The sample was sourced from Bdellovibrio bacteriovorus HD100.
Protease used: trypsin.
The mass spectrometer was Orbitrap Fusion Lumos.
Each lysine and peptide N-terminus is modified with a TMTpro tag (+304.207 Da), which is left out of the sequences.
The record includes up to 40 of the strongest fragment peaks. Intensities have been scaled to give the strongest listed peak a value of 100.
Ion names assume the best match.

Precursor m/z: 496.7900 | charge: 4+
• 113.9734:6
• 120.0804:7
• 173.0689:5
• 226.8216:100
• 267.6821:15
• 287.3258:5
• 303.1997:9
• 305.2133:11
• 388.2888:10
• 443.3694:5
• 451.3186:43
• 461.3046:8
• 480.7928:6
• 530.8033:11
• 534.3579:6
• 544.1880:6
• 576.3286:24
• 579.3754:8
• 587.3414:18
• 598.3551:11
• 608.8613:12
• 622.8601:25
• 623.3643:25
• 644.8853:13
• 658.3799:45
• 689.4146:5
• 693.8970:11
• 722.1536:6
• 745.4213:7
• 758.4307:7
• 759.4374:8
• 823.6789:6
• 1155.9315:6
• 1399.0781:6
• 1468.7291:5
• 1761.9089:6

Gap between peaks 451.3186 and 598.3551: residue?
The gap amounts to 147.0365; the matching residue is methionine (M) with oxidation at residue mass 147.0354.

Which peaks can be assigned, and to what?
451.3186 = y1 +K | 598.3551 = y2 +M[+15.9949] | 530.8033 = b6++ | 587.3414 = b7++ +L | 622.8601 = b8++ +A | 658.3799 = b9++ +A | 693.8970 = b10++ +A | 534.3579 = y2-CH4SO | 480.7928 = p-CH4SO++++ | 305.2133 = intact tag | 623.3643 = b8++ M+1

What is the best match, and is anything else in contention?
DIIREELAAAM[+15.9949]K, very high, 99%

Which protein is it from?
Outer membrane protein beta-barrel domain-containing protein (Bd1542, Q6MMT1), residues 177 to 188.

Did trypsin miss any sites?
The sequence shows 1: after R4.

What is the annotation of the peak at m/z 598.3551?
m/z 598.3551 is y2: the last 2 residues (MK), charge 1+.